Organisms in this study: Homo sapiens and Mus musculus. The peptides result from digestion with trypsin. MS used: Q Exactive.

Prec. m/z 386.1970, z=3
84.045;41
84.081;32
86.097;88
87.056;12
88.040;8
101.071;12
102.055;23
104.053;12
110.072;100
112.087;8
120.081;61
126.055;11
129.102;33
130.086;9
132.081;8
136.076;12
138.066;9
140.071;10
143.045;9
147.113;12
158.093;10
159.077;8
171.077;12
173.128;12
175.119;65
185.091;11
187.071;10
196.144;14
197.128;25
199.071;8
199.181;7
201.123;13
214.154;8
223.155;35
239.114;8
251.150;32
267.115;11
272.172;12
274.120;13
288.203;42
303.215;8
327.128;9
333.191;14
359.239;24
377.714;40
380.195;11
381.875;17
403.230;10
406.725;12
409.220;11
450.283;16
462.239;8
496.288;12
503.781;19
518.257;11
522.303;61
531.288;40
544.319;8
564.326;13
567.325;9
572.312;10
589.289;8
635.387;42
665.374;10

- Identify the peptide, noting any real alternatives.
  QSEFTNFKR, probability 0.99

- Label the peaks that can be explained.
  y1+ = 175.119; immonium F = 120.081; immonium E-H2O = 84.045; immonium K-NH3 = 84.081; immonium E = 102.055; y3+ = 450.283; y5++ = 333.191; y4+ = 564.326; y6++ = 406.725; immonium N = 87.056; a1+ = 101.071; precursor-H2O+++ = 380.195; y5+ = 665.374; y1-NH3+ = 158.093; b3-H2O+ = 327.128; y7-H2O++ = 462.239; y2+ = 303.215; immonium R-NH3 = 112.087; b2-NH3+ = 199.071

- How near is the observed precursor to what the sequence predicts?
  The m/z calculates to 386.1964, so the error is +1.6 ppm.

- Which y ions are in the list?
  y1, y2, y3, y4, y5 and y6.